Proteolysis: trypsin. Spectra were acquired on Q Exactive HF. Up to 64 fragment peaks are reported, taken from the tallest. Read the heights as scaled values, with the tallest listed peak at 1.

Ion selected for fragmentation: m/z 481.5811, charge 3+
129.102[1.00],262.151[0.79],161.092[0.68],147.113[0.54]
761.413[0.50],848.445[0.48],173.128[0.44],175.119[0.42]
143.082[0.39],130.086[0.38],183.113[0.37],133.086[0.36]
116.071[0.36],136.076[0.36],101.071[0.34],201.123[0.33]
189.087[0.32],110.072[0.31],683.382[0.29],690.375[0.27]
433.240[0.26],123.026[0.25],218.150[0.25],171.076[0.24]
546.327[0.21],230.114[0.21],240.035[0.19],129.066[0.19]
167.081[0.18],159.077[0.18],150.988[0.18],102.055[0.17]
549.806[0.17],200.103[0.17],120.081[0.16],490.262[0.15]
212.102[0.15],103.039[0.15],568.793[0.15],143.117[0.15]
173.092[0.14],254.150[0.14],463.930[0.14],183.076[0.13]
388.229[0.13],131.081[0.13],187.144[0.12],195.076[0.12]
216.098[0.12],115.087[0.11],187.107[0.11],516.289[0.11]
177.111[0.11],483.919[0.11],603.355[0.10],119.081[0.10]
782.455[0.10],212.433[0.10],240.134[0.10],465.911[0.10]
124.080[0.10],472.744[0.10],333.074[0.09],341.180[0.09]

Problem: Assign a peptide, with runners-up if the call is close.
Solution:
1. TSTQENVHLSQAK (confidence 99%)

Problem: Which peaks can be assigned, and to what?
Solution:
y1-H2O 129.102
a2 161.092
y1 147.113
y1-NH3 130.086
immonium Q 101.071
y2-NH3 201.123
b2 189.087
immonium H 110.072
y6 683.382
y4 433.240
y2 218.150
b2-H2O 171.076
y5 546.327
immonium E 102.055
y10-NH3(2+) 568.793
y7 782.455
Another precursor seems to contribute: ISASLLDSR (2+, m/z 481.27): y1 175.119, y2 262.151, y4 490.262, y6 690.375, y7 761.413, y8 848.445